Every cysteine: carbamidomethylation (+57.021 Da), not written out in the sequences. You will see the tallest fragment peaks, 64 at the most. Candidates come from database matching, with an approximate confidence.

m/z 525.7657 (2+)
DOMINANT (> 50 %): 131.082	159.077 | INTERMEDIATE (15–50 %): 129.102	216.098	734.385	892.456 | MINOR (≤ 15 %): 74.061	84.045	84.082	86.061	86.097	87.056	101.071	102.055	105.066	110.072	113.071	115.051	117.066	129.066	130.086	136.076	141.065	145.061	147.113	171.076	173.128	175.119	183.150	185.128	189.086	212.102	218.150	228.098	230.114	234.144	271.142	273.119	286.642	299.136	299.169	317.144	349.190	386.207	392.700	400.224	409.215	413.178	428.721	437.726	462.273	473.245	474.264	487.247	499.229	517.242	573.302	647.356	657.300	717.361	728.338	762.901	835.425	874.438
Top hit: SAGTSGQLMAK [99%]
Mods: none
Chemical formula: C42H75N13O16S
Calculated monoisotopic mass: 1049.5175 Da
Share of listed intensity explained: 85%
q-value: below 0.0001
From protein: Large ribosomal subunit protein uL2 (rplB, Q1D772)
Organism: Myxococcus xanthus
Peak identities: 74.061 (T immonium); 84.045 (Q-NH3 immonium); 84.082 (K-NH3 immonium); 86.097 (L/I immonium); 101.071 (Q immonium); 117.066 (int. SG-CO); 129.066 (int. AG); 129.102 (y1-H2O); 130.086 (y1-NH3); 131.082 (a2); 141.065 (b2-H2O); 145.061 (int. SG); 147.113 (y1); 159.077 (b2); 171.076 (int. TS-H2O); 189.086 (int. TS); 212.102 (int. AGT-H2O); 216.098 (b3); 218.150 (y2); 230.114 (int. AGT); 273.119 (int. SGQ); 299.136 (b4-H2O); 299.169 (int. GQL); 317.144 (b4); 349.190 (y3); 409.215 (y8-H2O^2); 437.726 (y9-H2O^2); 462.273 (y4); 473.245 (y10-H2O^2); 573.302 (y5-NH3); 647.356 (y6); 717.361 (y7-NH3); 734.385 (y7); 874.438 (y9-H2O); 892.456 (y9)

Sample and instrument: The analysed material came from Myxococcus xanthus DK 1622. Recorded for this sample: strain: DK1622 derivative. The protease used was trypsin. The instrument was Q Exactive.